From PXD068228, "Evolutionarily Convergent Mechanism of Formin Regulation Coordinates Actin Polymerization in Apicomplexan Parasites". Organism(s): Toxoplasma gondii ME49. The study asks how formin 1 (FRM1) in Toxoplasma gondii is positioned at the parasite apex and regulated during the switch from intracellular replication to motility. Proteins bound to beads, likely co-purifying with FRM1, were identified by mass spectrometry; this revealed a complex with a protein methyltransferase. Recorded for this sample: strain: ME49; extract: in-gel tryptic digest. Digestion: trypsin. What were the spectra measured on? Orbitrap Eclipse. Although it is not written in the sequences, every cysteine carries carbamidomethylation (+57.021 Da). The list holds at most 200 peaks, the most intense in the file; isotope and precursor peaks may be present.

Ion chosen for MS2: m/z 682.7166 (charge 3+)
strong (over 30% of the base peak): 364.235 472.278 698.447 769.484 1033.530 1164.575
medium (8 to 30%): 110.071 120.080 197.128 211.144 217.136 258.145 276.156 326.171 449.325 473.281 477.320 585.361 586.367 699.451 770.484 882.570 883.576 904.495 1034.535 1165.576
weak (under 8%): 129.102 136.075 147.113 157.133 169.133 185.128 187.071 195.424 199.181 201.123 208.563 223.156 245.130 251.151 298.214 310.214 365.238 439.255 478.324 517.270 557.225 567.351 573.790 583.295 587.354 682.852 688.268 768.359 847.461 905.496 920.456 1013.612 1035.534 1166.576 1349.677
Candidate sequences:
- LLHIPTGDGEMLAILPVEK | secure
Molecular formula: C93H156N22O27S; Mass error: +2.4 ppm; Intensity explained: 92%; Protein match: Transmembrane protein (TGME49_267590, S8F244); Taxon: Toxoplasma gondii; Observed mass: 2045.128 Da; Residues the ladder does not order: L1-H3, P5-D8, P16-V17
Explained peaks: 472.278: y4 | 769.484: y7 | 1033.530: b10 | 698.447: y6 | 1164.575: b11 | 364.235: b3 | 585.361: y5 | 1034.535: b10 isotope | 882.570: y8 | 477.320: b4 | 770.484: y7 isotope | 1165.576: b11 isotope | 473.281: y4 isotope | 326.171: PVE internal | 883.576: y8 isotope | 586.367: y5 isotope | 699.451: y6 isotope | 110.071: immonium H | 904.495: b9 | 197.128: PV internal | 276.156: y2 | 258.145: y2-H2O | 211.144: IP internal | 449.325: a4 | 217.136: ML-CO internal | 129.102: y1-H2O | 1166.576: b11 2nd isotope | 1013.612: y9 | 1035.534: b10 2nd isotope | 185.128: LA internal | 567.351: y5-H2O | 365.238: b3 isotope | 157.133: LA-CO internal | 187.071: GE internal | 169.133: PV-CO internal | 517.270: b10^2+ | 557.225: PTGDGE internal | 439.255: LPVE internal | 573.790: b11-H2O^2+ | 905.496: b9 isotope | 251.151: LH internal | 245.130: ML internal | 478.324: b4 isotope | 298.214: LAI internal | 847.461: b8 | 310.214: LPV internal | 199.181: a2 | 147.113: y1 | 223.156: LH-CO internal